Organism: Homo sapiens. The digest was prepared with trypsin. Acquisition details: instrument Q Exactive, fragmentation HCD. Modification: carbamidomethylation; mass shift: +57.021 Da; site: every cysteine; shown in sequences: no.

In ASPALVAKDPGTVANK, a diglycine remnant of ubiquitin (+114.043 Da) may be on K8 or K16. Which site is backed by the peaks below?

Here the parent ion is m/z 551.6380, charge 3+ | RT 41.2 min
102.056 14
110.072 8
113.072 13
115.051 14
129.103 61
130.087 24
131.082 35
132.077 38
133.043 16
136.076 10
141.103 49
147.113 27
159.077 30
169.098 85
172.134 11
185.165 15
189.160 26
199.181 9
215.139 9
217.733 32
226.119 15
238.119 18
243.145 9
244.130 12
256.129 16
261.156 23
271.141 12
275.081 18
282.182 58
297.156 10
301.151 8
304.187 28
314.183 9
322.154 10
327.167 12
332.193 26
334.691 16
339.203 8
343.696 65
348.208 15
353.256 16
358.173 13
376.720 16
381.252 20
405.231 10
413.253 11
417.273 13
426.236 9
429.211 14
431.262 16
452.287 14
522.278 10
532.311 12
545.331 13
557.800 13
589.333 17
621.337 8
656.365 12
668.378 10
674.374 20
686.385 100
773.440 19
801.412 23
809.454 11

The residue carrying it is K8: ASPALVAK[GG]DPGTVANK. Compatible with y_1+ at 147.113, y_7++ at 343.696 and y_7+ at 686.385: K8. Not compatible: K16.

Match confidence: 0.99
Explained peaks: 686.39 [y_7+], 343.70 [y_7++], 129.10 [y_1-H2O+], 282.18 [internal PAL], 131.08 [y_2++], 159.08 [b_2+], 147.11 [y_1+], 332.19 [y_3+], 130.09 [y_1-NH3+], 801.41 [y_8+], 261.16 [y_2+], 381.25 [internal PALV], 238.12 [b_3-H2O+], 589.33 [y_6+], 256.13 [b_3+], 334.69 [y_7-H2O++], 431.26 [y_4+], 452.29 [internal PALVA], 429.21 [internal AK[GG]D], 557.80 [y_10++], 244.13 [y_2-NH3+], 532.31 [y_5+], 327.17 [b_4+], 413.25 [y_4-H2O+], 668.38 [y_7-H2O+], 522.28 [y_9++], 426.24 [internal PGTVA], 314.18 [y_3-H2O+], 243.15 [y_2-H2O+]